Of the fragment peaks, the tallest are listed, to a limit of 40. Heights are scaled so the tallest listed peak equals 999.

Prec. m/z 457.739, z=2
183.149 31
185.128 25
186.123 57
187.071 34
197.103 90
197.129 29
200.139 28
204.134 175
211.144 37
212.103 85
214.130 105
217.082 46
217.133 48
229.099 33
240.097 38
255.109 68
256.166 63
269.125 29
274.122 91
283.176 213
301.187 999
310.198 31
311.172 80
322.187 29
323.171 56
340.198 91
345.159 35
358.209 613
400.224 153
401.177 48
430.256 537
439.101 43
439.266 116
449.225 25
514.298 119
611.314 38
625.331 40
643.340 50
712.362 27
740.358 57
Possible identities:
1) DREPLER	90%
Modifications: none; Elemental formula: C37H63N13O14; Calculated monoisotopic mass: 913.4617 Da; Matched intensity: 14%; Bond coverage: 5 of 6; Precursor neutral mass: 913.463 Da; Termini: one end was not made by the enzyme; Order not shown by the fragments: P4-L5
Peak identities: 400.22 y6^2+ | 514.30 y4 | 255.11 b2-NH3 | 740.36 b6 | 643.34 y5 | 401.18 b3 | 625.33 y5-H2O | 611.31 b5 | 712.36 a6 | 449.23 precursor-NH3^2+

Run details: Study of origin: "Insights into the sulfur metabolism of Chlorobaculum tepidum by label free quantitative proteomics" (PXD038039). Sampled organism(s): Chlorobaculum tepidum TLS. Sample conditions: material: whole cell lysate; time: 40 hours post incubation. Digestion protease: trypsin. Spectra were acquired by HCD fragmentation.